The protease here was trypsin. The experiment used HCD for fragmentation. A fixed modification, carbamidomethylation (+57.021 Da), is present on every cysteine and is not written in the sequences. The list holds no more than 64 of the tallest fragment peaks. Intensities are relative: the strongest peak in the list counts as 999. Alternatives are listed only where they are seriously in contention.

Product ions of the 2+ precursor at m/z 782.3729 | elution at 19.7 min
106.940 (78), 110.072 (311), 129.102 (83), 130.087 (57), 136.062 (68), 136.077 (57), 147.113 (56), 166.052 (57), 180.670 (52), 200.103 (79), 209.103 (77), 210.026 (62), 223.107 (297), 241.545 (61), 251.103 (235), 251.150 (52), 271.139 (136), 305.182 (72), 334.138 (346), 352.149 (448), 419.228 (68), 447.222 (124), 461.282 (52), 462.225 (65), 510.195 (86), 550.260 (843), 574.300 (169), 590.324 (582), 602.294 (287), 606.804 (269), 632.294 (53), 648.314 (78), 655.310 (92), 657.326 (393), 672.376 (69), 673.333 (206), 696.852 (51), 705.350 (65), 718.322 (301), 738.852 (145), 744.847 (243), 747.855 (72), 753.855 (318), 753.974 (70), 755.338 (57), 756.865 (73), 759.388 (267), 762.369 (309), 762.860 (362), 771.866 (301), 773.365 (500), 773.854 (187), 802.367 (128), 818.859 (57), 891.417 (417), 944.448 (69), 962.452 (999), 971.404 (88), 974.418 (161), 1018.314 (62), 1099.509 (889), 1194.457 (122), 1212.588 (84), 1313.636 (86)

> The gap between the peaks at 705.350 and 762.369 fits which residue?
Delta = 57.019; match: glycine (G) (residue mass 57.021).

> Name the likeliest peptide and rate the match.
SYTIHAEGDERGTK
Probability correct: 99%

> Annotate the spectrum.
y1 at 147.11, y3 at 305.18, y4 at 461.28, y5 at 590.32, y6 at 705.35, y7 at 762.37, y8 at 891.42, y9 at 962.45, y10 at 1099.51, y10^2+ at 550.26, y11 at 1212.59, y11^2+ at 606.80, y12 at 1313.64, y12^2+ at 657.33, y13^2+ at 738.85, b2 at 251.10, b3 at 352.15, b5 at 602.29, b6 at 673.33, b7 at 802.37, b9 at 974.42, y1-18 at 129.10, y1-17 at 130.09, y9-18 at 944.45, y12-18^2+ at 648.31, b3-18 at 334.14, b4-18 at 447.22, b6-18 at 655.31, a2 at 223.11, a5 at 574.30, precursor-18^2+ at 773.37, precursor-17^2+ at 773.85, internal-HA at 209.10, internal-IH at 251.15, imm H at 110.07, imm Y at 136.08

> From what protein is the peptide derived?
Malonate--CoA ligase ACSF3, mitochondrial (ACSF3, Q4G176), residues 400 to 413.